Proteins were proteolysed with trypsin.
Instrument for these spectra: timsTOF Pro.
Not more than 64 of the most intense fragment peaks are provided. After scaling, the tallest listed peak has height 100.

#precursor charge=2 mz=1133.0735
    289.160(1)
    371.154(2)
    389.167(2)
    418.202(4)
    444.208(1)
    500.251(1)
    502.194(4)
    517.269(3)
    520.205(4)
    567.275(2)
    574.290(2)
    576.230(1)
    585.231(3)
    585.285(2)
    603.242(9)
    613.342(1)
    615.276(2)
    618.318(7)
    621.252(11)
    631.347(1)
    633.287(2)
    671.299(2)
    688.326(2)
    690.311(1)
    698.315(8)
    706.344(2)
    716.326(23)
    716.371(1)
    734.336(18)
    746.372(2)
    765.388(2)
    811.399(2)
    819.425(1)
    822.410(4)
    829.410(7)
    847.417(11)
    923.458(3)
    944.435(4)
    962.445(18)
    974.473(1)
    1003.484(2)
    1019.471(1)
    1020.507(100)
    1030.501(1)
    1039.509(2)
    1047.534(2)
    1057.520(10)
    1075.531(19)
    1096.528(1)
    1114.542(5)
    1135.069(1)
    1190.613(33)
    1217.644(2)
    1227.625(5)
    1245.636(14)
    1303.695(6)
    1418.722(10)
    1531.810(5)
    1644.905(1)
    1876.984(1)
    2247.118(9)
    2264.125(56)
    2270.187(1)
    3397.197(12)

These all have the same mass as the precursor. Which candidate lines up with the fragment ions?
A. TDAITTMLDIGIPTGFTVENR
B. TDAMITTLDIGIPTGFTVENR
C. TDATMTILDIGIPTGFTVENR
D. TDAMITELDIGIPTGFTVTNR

Selected: C, TDATMTILDIGIPTGFTVENR. The b and y ion matches total 17 for A, 18 for B, 22 for C and 2 for D.

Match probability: 0.99
Fragment assignments: 289.16 -> y2, 371.15 -> b4-18, 389.17 -> b4, 418.20 -> y3, 444.21 -> internal TVEN, 500.25 -> y4-17, 502.19 -> b5-18, 517.27 -> y4, 520.21 -> b5, 603.24 -> b6-18, 618.32 -> y5, 621.25 -> b6, 706.34 -> a7, 716.33 -> b7-18, 734.34 -> b7, 765.39 -> y6, 819.43 -> a8, 822.41 -> y7, 829.41 -> b8-18, 847.42 -> b8, 923.46 -> y8, 944.44 -> b9-18, 962.45 -> b9, 1003.48 -> y9-17, 1020.51 -> y9, 1047.53 -> a10, 1057.52 -> b10-18, 1075.53 -> b10, 1114.54 -> b11-18, 1190.61 -> y11, 1217.64 -> a12, 1227.63 -> b12-18, 1245.64 -> b12, 1303.70 -> y12, 1418.72 -> y13, 1531.81 -> y14, 1644.91 -> y15, 1876.98 -> y17